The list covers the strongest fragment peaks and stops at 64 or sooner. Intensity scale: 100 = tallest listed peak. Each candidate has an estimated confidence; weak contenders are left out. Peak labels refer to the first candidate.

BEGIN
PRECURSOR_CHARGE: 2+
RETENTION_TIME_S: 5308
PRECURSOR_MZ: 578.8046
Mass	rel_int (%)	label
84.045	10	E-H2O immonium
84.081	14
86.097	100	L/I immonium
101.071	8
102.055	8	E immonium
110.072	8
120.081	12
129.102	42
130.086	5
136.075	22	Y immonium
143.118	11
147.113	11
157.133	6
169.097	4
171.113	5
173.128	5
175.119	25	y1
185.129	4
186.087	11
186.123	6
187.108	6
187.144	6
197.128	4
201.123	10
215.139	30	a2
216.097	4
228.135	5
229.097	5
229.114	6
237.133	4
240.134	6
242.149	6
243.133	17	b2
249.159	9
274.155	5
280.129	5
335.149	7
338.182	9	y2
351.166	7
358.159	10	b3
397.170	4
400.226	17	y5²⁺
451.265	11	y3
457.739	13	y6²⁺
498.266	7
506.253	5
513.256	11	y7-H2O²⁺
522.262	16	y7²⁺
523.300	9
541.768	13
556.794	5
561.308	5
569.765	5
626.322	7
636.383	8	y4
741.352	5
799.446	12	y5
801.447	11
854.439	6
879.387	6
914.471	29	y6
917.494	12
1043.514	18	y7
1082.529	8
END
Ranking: {"IEDYK[Carbamidomethyl]IYR": "probable, 90%"}
Share of listed intensity explained: 51%; Bond coverage: 7 of 7; Precursor neutral mass: 1155.595 Da; Residues whose order the peaks leave open: none

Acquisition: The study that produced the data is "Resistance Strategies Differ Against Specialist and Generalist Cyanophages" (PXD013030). Experimental condition: organism: Synechococcus; treatment: cyanophage infection. The digestion used trypsin. Acquisition details: instrument Q Exactive, fragmentation HCD.